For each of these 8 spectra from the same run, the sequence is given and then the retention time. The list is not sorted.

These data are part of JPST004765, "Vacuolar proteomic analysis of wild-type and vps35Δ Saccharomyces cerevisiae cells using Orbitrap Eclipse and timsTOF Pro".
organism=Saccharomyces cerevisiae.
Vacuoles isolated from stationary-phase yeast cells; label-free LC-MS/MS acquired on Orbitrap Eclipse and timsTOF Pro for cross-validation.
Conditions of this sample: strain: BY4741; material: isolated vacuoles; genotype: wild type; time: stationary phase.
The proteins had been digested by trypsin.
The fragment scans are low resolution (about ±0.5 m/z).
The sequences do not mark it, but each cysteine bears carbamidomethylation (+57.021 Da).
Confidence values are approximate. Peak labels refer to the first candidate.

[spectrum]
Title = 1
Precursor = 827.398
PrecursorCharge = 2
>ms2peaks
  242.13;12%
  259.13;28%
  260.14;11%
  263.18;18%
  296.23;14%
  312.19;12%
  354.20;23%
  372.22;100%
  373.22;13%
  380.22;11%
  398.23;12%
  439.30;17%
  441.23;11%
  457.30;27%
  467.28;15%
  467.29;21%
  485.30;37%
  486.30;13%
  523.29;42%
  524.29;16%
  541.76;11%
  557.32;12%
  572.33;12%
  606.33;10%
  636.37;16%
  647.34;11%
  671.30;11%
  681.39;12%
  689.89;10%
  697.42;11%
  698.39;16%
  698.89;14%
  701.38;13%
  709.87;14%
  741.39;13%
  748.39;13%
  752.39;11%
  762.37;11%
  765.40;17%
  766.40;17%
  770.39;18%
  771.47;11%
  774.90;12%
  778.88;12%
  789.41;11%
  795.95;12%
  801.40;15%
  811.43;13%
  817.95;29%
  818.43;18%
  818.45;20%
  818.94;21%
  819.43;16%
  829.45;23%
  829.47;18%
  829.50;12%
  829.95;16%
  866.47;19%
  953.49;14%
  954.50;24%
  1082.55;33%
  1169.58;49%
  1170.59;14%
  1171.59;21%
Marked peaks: 523.29 (y4), 636.37 (y5 +L), 765.40 (y6 +E), 866.47 (y7 +T), 953.49 (y8 +S), 1082.55 (y9 +E), 541.76 (y9²⁺), 1169.58 (y10 +S), 698.39 (y12²⁺ +LL), 259.13 (b2 +EE), 372.22 (b3 +L), 485.30 (b4 +L), 572.33 (b5 +S), 701.38 (b6 +E), 748.39 (y6-NH3), 354.20 (b3-H2O), 467.29 (b4-H2O), 770.39 (b7-H2O), 457.30 (a4), 818.45 (precursor-H2O²⁺), 373.22 (b3 13C), 486.30 (b4 13C), 524.29 (y4 13C), 771.47 (b7-H2O 13C), 1170.59 (y10 13C)
Likeliest peptide: EELLSESTELDNFK
Confidence: 99%
RT (min): 18.1

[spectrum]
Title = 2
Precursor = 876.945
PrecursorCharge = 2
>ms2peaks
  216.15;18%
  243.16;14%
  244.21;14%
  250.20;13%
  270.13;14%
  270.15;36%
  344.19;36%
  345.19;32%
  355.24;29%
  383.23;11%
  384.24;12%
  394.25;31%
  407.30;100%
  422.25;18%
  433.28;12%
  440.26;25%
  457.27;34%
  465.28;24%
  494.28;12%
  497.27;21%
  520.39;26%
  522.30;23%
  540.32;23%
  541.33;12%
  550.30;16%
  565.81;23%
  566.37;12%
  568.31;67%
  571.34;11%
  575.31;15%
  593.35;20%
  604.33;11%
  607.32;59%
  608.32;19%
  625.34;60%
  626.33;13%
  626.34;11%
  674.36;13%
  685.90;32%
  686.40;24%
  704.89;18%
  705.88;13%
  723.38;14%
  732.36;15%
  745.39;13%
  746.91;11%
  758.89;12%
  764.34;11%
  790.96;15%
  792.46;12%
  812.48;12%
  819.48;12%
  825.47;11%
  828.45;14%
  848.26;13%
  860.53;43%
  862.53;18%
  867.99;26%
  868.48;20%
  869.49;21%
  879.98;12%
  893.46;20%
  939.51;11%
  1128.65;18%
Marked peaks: 407.30 (y3 +FIK), 520.39 (y4 +I), 860.53 (y7 +PQD), 1128.65 (y10 +PGN), 593.35 (y11²⁺ +G), 685.90 (y14²⁺ +GGA), 790.96 (y16²⁺ +PL), 819.48 (y17²⁺ +G), 270.15 (b3 +DGP), 383.23 (b4 +L), 440.26 (b5 +G), 497.27 (b6 +G), 568.31 (b7 +A), 625.34 (b8 +G), 893.46 (b11 +PGN), 243.16 (y2-NH3), 422.25 (b5-H2O), 550.30 (b7-H2O), 607.32 (b8-H2O), 355.24 (a4), 540.32 (a7), 867.99 (precursor-H2O²⁺), 608.32 (b8-H2O 13C), 626.33 (b8 13C)
Likeliest peptide: DGPLGGAGPGNPQDIFIK
Confidence: 99%
RT (min): 19.7

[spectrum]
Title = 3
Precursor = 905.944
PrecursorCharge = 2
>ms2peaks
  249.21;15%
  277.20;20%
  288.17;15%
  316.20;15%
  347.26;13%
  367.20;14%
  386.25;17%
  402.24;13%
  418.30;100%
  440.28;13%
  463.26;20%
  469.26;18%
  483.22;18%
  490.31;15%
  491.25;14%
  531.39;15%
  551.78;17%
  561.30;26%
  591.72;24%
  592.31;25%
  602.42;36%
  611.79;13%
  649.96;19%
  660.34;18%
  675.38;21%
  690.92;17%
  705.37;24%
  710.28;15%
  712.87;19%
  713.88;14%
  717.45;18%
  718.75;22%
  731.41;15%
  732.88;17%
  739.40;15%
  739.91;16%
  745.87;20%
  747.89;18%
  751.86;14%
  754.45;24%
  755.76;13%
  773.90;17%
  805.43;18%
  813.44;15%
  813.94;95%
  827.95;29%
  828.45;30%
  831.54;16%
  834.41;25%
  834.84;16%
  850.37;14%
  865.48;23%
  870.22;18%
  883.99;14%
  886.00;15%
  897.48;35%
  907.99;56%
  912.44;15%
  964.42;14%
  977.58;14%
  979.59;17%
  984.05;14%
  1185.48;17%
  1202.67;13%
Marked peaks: 347.26 (y3 +VTK), 418.30 (y4 +A), 531.39 (y5 +I), 602.42 (y6 +A), 717.45 (y7 +D), 977.58 (y9 +M(ox)I), 739.40 (y13²⁺), 463.26 (b4), 705.37 (b6 +QN), 834.41 (b7 +E), 1202.67 (y11-H2O), 316.20 (b3-H2O), 964.42 (b8-NH3)
Likeliest peptide: SVFEQNEM(ox)IDAIAVTK
Confidence: 99%
RT (min): 17.2

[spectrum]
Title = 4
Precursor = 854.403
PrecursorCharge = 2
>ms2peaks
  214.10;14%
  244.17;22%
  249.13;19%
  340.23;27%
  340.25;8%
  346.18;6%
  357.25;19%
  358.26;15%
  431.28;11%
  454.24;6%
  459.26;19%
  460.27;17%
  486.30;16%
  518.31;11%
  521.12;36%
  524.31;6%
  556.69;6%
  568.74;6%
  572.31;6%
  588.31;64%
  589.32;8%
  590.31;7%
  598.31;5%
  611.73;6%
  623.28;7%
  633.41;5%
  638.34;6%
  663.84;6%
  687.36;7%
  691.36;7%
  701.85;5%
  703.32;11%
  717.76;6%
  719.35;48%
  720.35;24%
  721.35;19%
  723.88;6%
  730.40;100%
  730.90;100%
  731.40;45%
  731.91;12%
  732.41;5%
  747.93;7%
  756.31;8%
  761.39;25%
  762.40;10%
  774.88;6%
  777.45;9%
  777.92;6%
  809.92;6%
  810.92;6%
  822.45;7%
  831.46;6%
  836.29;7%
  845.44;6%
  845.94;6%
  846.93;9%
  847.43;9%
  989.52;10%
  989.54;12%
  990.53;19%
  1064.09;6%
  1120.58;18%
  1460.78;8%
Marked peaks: 244.17 (y3 +GPA), 357.25 (y4 +L), 486.30 (y5 +E), 777.45 (y7 +KY), 989.54 (y9 +PD), 1120.58 (y10 +M), 730.40 (y13²⁺ +PIE), 249.13 (b2 +TM(ox)), 346.18 (b3 +P), 459.26 (b4 +I), 588.31 (b5 +E), 719.35 (b6 +M), 761.39 (b13²⁺), 809.92 (b14²⁺ +P), 340.23 (y4-NH3), 431.28 (a4), 691.36 (a6), 845.44 (precursor-H2O²⁺), 589.32 (b5 13C), 720.35 (b6 13C)
Likeliest peptide: TM(ox)PIEMPDKYELGPA
Confidence: 99%
RT (min): 17.5

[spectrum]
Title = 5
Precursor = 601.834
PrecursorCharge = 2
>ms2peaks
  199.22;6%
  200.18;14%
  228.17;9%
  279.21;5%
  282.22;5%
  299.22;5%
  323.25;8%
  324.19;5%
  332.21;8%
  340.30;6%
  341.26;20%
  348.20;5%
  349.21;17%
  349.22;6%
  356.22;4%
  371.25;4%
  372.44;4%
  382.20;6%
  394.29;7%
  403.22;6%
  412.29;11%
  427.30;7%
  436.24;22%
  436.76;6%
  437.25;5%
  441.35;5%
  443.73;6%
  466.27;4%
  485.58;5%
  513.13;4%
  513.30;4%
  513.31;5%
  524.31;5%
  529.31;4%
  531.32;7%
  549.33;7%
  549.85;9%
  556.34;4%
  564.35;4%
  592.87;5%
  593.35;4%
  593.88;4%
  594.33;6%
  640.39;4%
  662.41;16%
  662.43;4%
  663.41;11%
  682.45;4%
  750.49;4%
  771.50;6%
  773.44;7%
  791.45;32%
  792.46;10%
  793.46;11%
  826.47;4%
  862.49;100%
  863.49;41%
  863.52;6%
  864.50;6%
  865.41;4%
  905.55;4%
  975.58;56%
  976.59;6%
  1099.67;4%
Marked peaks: 349.21 (y3 +SDK), 436.24 (y4 +S), 549.33 (y5 +L), 662.41 (y6 +L), 791.45 (y7 +E), 862.49 (y8 +A), 975.58 (y9 +I), 228.17 (b2 +NL), 341.26 (b3 +I), 412.29 (b4 +A), 531.32 (y5-H2O), 773.44 (y7-H2O), 323.25 (b3-H2O), 394.29 (b4-H2O), 524.31 (b5-NH3), 750.49 (b7-NH3), 200.18 (a2), 513.31 (a5), 592.87 (precursor-H2O²⁺), 792.46 (y7 13C), 863.49 (y8 13C), 976.59 (y9 13C)
Likeliest peptide: NLIAELLSSDK
Confidence: 99%
RT (min): 23.4

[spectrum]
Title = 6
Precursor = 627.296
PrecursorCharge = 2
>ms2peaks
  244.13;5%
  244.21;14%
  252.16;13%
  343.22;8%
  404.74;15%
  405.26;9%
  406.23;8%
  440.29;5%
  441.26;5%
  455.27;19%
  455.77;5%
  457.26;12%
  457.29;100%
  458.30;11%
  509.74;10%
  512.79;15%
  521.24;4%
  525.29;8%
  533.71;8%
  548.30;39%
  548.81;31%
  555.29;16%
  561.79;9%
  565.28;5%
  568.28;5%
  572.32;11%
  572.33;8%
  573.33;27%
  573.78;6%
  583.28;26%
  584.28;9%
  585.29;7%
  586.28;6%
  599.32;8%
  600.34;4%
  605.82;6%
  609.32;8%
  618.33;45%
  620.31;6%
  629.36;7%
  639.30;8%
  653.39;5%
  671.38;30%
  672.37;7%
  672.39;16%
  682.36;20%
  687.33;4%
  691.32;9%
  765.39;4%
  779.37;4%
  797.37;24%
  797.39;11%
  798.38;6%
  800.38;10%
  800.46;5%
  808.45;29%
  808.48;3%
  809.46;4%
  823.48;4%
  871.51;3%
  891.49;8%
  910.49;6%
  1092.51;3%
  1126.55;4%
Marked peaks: 457.29 (y4), 572.32 (y5 +D), 671.38 (y6 +V), 808.45 (y7 +H), 404.74 (y7²⁺), 455.27 (y8²⁺ +T), 512.79 (y9²⁺ +D), 548.30 (y10²⁺ +A), 583.28 (b6), 682.36 (b7 +V), 797.37 (b8 +D), 343.22 (y3-NH3), 440.29 (y4-NH3), 653.39 (y6-H2O), 891.49 (y8-H2O), 565.28 (b6-H2O), 779.37 (b8-H2O), 555.29 (y5-NH3 or a6), 618.33 (precursor-H2O²⁺), 458.30 (y4 13C), 584.28 (b6 13C), 672.37 (y6 13C)
Likeliest peptide: GTADTHVDPQGR
Confidence: 99%
RT (min): 6.7

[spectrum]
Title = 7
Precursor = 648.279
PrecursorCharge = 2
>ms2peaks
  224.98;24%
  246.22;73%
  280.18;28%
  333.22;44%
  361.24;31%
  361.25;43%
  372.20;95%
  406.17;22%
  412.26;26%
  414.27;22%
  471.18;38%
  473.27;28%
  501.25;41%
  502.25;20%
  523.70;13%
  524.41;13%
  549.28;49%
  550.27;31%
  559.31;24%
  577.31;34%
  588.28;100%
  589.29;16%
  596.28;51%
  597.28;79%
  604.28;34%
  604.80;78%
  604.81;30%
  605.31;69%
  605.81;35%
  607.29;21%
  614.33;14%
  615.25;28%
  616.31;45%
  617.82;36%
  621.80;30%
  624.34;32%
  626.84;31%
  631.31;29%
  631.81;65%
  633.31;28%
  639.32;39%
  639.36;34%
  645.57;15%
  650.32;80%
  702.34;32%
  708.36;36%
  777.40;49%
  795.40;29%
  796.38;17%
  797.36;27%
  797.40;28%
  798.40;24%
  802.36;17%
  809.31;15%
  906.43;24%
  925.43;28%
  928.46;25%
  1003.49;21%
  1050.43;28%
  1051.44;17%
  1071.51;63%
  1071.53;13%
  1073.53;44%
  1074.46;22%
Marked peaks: 246.22 (y2 +VK), 361.25 (y3 +D), 577.31 (y5 +TD), 708.36 (y6 +M), 795.40 (y7 +S), 1071.51 (y9 +FE), 604.80 (y10²⁺ +H), 224.98 (b2 +SH), 372.20 (b3 +F), 501.25 (b4 +E), 588.28 (b5 +S), 1050.43 (b9), 559.31 (y5-H2O), 906.43 (y8-H2O), 802.36 (b7-H2O), 473.27 (a4), 639.32 (precursor-H2O²⁺), 589.29 (b5 13C), 796.38 (y7 13C), 1051.44 (b9 13C)
Likeliest peptide: SHFESMTDDVK
Confidence: 99%
RT (min): 10.1

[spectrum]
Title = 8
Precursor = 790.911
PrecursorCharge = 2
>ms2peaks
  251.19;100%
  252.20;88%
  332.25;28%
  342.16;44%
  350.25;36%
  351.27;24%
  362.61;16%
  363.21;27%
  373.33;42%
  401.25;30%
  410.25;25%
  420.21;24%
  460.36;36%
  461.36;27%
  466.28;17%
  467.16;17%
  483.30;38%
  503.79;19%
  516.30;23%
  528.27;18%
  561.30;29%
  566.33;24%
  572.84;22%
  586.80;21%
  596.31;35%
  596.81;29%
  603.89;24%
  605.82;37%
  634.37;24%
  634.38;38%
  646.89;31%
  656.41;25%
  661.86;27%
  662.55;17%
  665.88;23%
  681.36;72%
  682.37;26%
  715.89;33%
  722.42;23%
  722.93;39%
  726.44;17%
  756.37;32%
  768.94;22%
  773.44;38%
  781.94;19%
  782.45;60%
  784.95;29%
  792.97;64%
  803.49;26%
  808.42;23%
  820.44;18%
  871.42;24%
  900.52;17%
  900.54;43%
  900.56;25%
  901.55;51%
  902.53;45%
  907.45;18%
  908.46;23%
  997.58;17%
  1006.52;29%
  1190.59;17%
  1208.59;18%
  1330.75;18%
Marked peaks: 373.33 (y3 +IIK), 460.36 (y4 +S), 803.49 (y7 +EVD), 900.54 (y8 +P), 1330.75 (y12), 665.88 (y12²⁺), 722.42 (y13²⁺ +L), 251.19 (b2 +HL), 350.25 (b3 +V), 566.33 (b5 +DT), 681.36 (b6 +D), 907.45 (b8 +PE), 1006.52 (b9 +V), 503.79 (b9²⁺), 561.30 (b10²⁺ +D), 1208.59 (b11 +S), 656.41 (y6-H2O), 997.58 (y9-H2O), 332.25 (b3-H2O), 1190.59 (b11-H2O), 781.94 (precursor-H2O²⁺), 682.37 (b6 13C)
Likeliest peptide: HLVDTDPEVDSIIK
Confidence: 99%
RT (min): 16.2